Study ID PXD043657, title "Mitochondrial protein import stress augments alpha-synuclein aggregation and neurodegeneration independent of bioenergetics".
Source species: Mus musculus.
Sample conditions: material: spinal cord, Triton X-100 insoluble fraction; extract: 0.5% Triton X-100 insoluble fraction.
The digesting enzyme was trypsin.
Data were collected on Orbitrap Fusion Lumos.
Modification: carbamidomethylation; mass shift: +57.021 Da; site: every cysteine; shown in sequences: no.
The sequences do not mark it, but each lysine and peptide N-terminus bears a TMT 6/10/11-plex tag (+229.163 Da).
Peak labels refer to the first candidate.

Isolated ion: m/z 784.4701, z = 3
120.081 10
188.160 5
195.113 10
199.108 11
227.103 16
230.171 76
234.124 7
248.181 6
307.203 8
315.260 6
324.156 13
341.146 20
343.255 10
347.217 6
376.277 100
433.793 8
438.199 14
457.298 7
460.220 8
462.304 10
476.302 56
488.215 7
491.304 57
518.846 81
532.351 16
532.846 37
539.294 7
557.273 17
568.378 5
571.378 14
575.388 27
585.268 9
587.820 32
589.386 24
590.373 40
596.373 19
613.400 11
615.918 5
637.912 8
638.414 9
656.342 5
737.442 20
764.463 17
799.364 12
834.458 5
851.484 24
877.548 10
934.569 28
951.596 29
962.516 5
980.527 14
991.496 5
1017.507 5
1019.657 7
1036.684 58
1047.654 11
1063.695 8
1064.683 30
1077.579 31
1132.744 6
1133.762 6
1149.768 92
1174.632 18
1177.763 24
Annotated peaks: 376.277 [y1], 491.304 [y2], 590.373 [y3], 737.442 [y4], 851.484 [y5], 980.527 [y6], 1077.579 [y7], 539.294 [y7²⁺], 1174.632 [y8], 587.820 [y8²⁺], 343.255 [b1], 457.298 [b2], 613.400 [b3], 307.203 [b3²⁺], 951.596 [b7], 476.302 [b7²⁺], 1064.683 [b8], 532.846 [b8²⁺], 1177.763 [b9], 589.386 [b9²⁺], 637.912 [b10²⁺], 834.458 [y5-NH3], 962.516 [y6-H2O], 596.373 [b3-NH3], 347.217 [b4-NH3²⁺], 764.463 [b5-NH3], 877.548 [b6-NH3], 934.569 [b7-NH3], 1047.654 [b8-NH3], 315.260 [a1], 1036.684 [a8], 1149.768 [a9], 195.113 [PP internal], 199.108 [PE-CO internal], 227.103 [PE internal], 324.156 [PPE internal], 341.146 [PEN internal], 438.199 [PPEN internal], 488.215 [PENF internal], 585.268 [PPENF internal], 120.081 [imm. F], 230.171 [cleaved tag], 638.414 [b10²⁺ M+1]
Likeliest peptide: INRPALGILPPENFVDK - near certain, 99%
Calculated mass: 2350.3778 Da
Protein: 4-aminobutyrate aminotransferase, mitochondrial (Abat, P61922)
Position in protein: 126-142
Species: Mus musculus
Measured neutral mass: 2350.388 Da
Stretches of unproven order: P4-G7